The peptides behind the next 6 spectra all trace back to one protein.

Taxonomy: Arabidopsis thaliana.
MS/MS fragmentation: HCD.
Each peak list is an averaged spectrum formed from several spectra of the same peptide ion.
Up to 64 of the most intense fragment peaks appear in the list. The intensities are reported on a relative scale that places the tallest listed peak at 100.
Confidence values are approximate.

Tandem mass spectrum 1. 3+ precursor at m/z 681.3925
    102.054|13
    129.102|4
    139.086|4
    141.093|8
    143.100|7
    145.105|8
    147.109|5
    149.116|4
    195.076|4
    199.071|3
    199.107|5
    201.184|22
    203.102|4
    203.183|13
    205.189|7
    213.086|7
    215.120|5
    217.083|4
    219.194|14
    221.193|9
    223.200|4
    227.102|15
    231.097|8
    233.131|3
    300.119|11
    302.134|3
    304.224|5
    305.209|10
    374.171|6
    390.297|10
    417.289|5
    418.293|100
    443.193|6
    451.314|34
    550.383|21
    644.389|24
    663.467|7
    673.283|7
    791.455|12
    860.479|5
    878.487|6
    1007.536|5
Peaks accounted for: 102.054 [imm(E)] | 199.071 [SE-H2O internal] | 199.107 [PE-CO internal] | 203.102 [ET-CO internal] | 213.086 [ET-H2O internal] | 217.083 [SE internal] | 227.102 [PE internal] | 231.097 [ET internal] | 302.134 [TEA internal] | 305.209 [whole tag] | 374.171 [PEF internal] | 390.297 [a1] | 418.293 [b1] | 451.314 [y1] | 550.383 [y2] | 644.389 [b3] | 663.467 [y3] | 791.455 [b4] | 860.479 [b5-H2O] | 878.487 [b5] | 1007.536 [b6]
Proposed sequence: (itraq8)-LPEFSETEAALVK(itraq8)
Assignment confidence: confident
Close rivals: none close

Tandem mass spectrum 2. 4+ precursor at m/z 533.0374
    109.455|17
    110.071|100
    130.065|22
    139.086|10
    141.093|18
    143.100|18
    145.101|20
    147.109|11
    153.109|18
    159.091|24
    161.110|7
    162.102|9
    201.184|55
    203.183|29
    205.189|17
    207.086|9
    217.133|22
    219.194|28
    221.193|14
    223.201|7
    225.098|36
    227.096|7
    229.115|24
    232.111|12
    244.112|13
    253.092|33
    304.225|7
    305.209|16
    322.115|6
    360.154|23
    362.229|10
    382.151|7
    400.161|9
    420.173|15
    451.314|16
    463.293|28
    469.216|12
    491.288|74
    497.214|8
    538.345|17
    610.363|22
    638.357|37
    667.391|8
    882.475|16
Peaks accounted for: 110.071 [imm(H)] | 159.091 [imm(W)] | 305.209 [whole tag] | 360.154 [PFD internal] | 400.161 [FDH internal] | 451.314 [y1] | 463.293 [a1] | 491.288 [b1] | 497.214 [PFDH internal] | 538.345 [y2] | 610.363 [a2] | 638.357 [b2] | 667.391 [y3] | 882.475 [y5]
Proposed sequence: (itraq8)-WFLPFDHSQESK(itraq8)
Assignment confidence: confident
Close rivals: none close

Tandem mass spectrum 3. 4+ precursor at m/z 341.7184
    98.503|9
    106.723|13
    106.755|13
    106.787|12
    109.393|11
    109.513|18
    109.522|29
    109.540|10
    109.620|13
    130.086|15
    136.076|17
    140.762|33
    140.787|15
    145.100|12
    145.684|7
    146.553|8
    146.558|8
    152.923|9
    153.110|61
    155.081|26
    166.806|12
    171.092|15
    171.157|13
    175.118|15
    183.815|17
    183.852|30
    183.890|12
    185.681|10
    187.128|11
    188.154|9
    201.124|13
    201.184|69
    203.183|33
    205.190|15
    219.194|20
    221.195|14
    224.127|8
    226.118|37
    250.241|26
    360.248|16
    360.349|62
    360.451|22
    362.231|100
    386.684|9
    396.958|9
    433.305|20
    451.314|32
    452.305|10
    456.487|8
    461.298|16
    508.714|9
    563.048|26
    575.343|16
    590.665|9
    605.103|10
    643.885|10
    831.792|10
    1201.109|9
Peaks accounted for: 362.231 [b1] | 433.305 [a2] | 451.314 [y1] | 461.298 [b2] | 575.343 [b3]
Proposed sequence: (itraq8)-GVNPGAIK(itraq8)
Assignment confidence: confident
Close rivals: none close

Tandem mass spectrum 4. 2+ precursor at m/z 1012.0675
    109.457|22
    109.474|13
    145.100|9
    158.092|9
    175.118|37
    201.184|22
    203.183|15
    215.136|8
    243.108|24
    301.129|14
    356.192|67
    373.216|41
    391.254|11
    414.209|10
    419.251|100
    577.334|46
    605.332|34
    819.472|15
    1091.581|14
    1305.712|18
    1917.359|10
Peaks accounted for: 158.092 [y1-NH3] | 175.118 [y1] | 215.136 [IT internal] | 243.108 [NQ internal] | 356.192 [y3-NH3] | 373.216 [y3] | 419.251 [b1] | 577.334 [a2] | 605.332 [b2] | 1091.581 [y9] | 1305.712 [y11]
Proposed sequence: (itraq8)-NWITINQLYTVPTR
Assignment confidence: confident
Close rivals: none close

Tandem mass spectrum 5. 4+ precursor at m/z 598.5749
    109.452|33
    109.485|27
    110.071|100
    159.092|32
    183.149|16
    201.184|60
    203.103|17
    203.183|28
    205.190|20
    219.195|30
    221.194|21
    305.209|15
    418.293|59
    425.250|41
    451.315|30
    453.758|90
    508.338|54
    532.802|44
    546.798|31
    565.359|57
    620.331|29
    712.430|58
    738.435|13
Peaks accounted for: 110.071 [imm(H)] | 159.092 [imm(W)] | 305.209 [whole tag] | 418.293 [b1] | 425.250 [b4(2+)] | 451.315 [y1] | 453.758 [b5(2+)] | 508.338 [y2] | 546.798 [b6(2+)] | 565.359 [b2] | 620.331 [b7(2+)] | 712.430 [b3] | 738.435 [y4]
Proposed sequence: (itraq8)-IFFHGWFM(ox)GPLTEGK(itraq8)
Assignment confidence: confident
Close rivals: none close

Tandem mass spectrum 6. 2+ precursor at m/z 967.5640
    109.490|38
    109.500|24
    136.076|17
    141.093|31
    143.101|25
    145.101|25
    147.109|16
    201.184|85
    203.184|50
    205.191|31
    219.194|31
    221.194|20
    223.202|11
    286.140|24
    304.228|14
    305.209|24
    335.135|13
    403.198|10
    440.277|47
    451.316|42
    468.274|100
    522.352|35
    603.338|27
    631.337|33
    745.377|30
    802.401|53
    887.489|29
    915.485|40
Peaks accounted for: 136.076 [imm(Y)] | 286.140 [IDG internal] | 305.209 [whole tag] | 335.135 [YNG internal] | 440.277 [a1] | 451.316 [y1] | 468.274 [b1] | 522.352 [y2] | 603.338 [a2] | 631.337 [b2] | 745.377 [b3] | 802.401 [b4] | 887.489 [a5] | 915.485 [b5]
Proposed sequence: (itraq8)-YYNGLIDGLVAK(itraq8)
Assignment confidence: confident
Close rivals: none close

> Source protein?
Myrosinase 1 (TGG1, P37702).

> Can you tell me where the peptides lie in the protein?
GVNPGAIK (130-137), YYNGLIDGLVAK (138-149), NWITINQLYTVPTR (199-212), WFLPFDHSQESK (279-290), IFFHGWFMGPLTEGK (298-312), LPEFSETEAALVK (325-337).

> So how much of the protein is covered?
They cover 14% of the protein, 74 of its 541 residues.